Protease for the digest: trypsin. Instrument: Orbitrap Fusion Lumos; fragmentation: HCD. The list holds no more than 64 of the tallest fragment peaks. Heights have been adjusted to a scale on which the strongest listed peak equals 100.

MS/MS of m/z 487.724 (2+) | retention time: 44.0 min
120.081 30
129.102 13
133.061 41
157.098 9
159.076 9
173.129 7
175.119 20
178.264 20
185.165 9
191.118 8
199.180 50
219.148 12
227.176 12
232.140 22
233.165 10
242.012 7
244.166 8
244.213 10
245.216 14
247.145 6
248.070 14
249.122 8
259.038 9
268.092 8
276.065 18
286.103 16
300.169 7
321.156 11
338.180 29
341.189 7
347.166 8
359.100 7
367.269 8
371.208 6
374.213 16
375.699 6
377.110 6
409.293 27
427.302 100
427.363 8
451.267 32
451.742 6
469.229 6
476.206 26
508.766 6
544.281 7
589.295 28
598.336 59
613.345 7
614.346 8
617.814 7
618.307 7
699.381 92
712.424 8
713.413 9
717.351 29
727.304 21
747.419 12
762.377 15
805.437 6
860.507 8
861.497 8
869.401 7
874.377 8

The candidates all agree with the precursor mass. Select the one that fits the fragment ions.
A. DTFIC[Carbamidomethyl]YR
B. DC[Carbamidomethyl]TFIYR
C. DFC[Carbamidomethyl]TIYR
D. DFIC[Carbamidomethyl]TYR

B, namely DC[Carbamidomethyl]TFIYR.

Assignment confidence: very strong
Annotation: {"y(1)": 175.119, "y(2)": 338.180, "y(3)": 451.267, "y(4)": 598.336, "y(5)": 699.381, "b(2)": 276.065, "b(3)": 377.110, "y(2)-NH3": 321.156, "y(5)-H2O 2+": 341.189, "b(3)-H2O": 359.100, "a(2)": 248.070, "immonium F": 120.081}